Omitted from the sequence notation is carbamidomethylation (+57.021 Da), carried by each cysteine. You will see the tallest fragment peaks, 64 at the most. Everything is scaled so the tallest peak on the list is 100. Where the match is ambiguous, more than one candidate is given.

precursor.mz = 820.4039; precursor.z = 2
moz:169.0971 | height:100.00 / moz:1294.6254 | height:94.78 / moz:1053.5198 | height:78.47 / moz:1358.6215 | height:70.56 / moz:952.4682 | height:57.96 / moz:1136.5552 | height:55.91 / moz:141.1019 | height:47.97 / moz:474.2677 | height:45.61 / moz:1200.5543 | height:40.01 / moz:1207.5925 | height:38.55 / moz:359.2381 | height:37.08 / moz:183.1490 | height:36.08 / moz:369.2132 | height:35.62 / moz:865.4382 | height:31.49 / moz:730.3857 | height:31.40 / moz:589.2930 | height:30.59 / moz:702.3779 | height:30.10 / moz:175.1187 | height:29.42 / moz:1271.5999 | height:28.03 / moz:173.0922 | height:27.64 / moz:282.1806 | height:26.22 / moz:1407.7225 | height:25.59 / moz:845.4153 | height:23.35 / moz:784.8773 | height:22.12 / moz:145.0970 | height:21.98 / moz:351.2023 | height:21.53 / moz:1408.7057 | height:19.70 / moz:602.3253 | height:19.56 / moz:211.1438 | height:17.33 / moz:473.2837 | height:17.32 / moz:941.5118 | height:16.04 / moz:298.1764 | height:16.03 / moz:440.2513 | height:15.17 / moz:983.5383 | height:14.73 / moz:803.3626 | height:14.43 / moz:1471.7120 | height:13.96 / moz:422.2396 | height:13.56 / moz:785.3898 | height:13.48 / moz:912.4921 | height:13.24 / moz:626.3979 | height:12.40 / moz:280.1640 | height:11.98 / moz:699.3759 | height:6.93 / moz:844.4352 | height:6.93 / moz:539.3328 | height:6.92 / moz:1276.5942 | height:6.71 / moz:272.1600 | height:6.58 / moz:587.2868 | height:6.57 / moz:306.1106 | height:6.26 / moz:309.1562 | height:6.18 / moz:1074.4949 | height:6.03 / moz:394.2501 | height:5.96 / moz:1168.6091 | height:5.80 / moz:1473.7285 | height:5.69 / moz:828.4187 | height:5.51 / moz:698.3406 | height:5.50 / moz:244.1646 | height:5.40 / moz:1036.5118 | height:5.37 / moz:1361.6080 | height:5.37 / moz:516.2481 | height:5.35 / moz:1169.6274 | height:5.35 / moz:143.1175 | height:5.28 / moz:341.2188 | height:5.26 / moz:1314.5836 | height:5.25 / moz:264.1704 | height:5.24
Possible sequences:
#1 APISAM[Oxidation]TSYIDDALR (0.99)
PTMs: oxidation on M6
Monoisotopic mass: 1638.7923 Da
Precursor mass error: +0.6 ppm
Share of listed intensity explained: 74%
Bond coverage: 13 of 14
Protein match: fructose-bisphosphate aldolase (B9G79_07520, A0A1Z3N7L0)
Residues: 114-128
Precursor neutral mass: 1638.793 Da
Labelled peaks:
| m/z | ion |
|---|---|
| 141.1019 | a(2) |
| 169.0971 | b(2) |
| 175.1187 | y(1) |
| 183.1490 | PI-CO internal |
| 211.1438 | PI internal |
| 264.1704 | b(3)-H2O |
| 272.1600 | ISA internal |
| 280.1640 | PIS-H2O internal |
| 282.1806 | b(3) |
| 298.1764 | PIS internal |
| 306.1106 | SAM[Oxidation] internal |
| 341.2188 | a(4) |
| 351.2023 | b(4)-H2O |
| 359.2381 | y(3) |
| 369.2132 | b(4) |
| 422.2396 | b(5)-H2O |
| 440.2513 | b(5) |
| 474.2677 | y(4) |
| 516.2481 | PISAM[Oxidation] internal |
| 587.2868 | b(6) |
| 589.2930 | y(5) |
| 702.3779 | y(6) |
| 784.8773 | y(14)(2+) |
| 865.4382 | y(7) |
| 952.4682 | y(8) |
| 1053.5198 | y(9) |
| 1136.5552 | y(10)-CH4SO |
| 1200.5543 | y(10) |
| 1207.5925 | y(11)-CH4SO |
| 1271.5999 | y(11) |
| 1294.6254 | y(12)-CH4SO |
| 1358.6215 | y(12) |
| 1471.7120 | y(13) |

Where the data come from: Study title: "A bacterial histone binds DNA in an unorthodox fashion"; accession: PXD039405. Digest: trypsin. Fragmented using HCD.